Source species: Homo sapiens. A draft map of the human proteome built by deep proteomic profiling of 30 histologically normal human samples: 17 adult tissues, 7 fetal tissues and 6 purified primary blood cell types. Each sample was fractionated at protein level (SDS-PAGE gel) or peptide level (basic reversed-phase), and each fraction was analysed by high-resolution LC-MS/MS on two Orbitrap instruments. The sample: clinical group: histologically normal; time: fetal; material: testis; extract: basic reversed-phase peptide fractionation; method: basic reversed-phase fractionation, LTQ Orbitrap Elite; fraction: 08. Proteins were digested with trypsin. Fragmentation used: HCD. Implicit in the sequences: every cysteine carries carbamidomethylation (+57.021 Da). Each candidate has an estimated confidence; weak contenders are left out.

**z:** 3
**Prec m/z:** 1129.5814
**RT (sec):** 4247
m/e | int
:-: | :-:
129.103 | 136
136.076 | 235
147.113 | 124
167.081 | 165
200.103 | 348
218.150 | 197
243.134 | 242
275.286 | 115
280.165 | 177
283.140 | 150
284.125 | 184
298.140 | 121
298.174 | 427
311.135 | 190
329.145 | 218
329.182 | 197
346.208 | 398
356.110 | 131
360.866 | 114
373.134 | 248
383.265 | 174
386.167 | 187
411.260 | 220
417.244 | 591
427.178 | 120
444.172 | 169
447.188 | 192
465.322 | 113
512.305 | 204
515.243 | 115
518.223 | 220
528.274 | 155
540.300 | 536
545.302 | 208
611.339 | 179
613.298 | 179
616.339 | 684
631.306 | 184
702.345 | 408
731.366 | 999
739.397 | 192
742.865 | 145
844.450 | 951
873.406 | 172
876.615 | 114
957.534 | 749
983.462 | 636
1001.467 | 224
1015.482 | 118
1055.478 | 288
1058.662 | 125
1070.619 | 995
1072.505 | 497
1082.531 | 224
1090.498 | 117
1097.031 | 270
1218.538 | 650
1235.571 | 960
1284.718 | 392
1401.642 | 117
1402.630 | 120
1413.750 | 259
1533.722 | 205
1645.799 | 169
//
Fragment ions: 147.11 y1 | 218.15 y2 | 346.21 y3 | 417.24 y4 | 545.30 y5 | 616.34 y6 | 731.37 y7 | 844.45 y8 | 957.53 y9 | 1070.62 y10 | 1284.72 y12 | 1413.75 y13 | 447.19 b4 | 518.22 b5 | 631.31 b6 | 702.35 b7 | 873.41 b9 | 1001.47 b10 | 1072.51 b11 | 1235.57 b12 | 129.10 y1-H2O | 329.18 y3-NH3 | 528.27 y5-NH3 | 613.30 b6-H2O | 983.46 b10-H2O | 1055.48 b11-NH3 | 1218.54 b12-NH3 | 1401.64 b14-H2O | 1402.63 b14-NH3 | 200.10 internal QA | 243.13 internal LE | 280.17 internal PSL-H2O | 284.13 internal GPE | 298.14 internal PEA | 298.17 internal PSL | 311.14 internal EAQ-H2O | 329.15 internal EAQ | 373.13 internal QED | 386.17 internal DAQA | 411.26 internal PSLL | 444.17 internal AQED | 540.30 internal PSLLE | 611.34 internal PSLLEA | 136.08 Y immonium
Best match: YGPEALAGNQAYPSLLEAQEDVLLLDAQAQAK
Chance of being right: 0.99
Modified residues: none
Elemental formula: C150H236N38O51
Bonds covered: 20 of 31
Observed mass: 3385.722 Da